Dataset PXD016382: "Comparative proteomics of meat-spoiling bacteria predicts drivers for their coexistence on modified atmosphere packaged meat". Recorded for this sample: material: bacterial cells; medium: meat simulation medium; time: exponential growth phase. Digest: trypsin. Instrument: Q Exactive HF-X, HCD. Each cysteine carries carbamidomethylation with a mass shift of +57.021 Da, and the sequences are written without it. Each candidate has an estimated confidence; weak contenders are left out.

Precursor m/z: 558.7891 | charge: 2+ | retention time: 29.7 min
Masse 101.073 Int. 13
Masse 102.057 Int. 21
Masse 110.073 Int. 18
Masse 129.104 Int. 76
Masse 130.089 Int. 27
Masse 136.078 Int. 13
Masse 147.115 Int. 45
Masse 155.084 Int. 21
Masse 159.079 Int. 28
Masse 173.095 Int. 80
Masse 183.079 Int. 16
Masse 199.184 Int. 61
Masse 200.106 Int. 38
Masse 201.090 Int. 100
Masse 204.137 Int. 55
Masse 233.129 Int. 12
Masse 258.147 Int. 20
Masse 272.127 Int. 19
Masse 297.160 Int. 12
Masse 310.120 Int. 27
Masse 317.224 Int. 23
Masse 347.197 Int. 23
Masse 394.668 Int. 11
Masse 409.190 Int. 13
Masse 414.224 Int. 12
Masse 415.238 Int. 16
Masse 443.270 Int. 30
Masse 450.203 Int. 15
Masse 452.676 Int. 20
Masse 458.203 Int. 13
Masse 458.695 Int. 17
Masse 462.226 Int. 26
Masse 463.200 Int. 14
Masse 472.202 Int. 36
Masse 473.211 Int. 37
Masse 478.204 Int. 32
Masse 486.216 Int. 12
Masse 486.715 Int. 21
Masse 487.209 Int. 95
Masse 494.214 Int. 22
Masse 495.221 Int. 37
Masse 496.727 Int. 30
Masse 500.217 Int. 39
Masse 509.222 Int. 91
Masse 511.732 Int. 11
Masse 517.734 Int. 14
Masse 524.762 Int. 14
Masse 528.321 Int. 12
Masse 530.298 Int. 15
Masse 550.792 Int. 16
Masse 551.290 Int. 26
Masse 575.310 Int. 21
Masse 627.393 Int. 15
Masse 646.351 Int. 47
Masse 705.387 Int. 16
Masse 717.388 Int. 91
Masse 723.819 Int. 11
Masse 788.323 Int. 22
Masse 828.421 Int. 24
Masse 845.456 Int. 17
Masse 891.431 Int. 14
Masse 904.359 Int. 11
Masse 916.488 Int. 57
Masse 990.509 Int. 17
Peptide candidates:
  AEAQAALDAEK - secure
Modified residues: none
Elemental formula: C46H77N13O19
Precursor error: +15.9 ppm
Explained intensity: 40%
Bonds covered: 8 of 10
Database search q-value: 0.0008
Residues the ladder does not order: A1-E2, A9-E10
Fragment assignments:
- imm(Q), 101.073
- imm(E), 102.057
- y1-H2O, 129.104
- y1-NH3, 130.089
- y1, 147.115
- a2, 173.095
- b2-H2O, 183.079
- b2, 201.090
- y2-H2O, 258.147
- b3, 272.127
- y3, 347.197
- y8-H2O(2+), 414.224
- y4, 462.226
- y5, 575.310
- y6, 646.351
- y7, 717.388
- y8-NH3, 828.421
- y8, 845.456
- y9, 916.488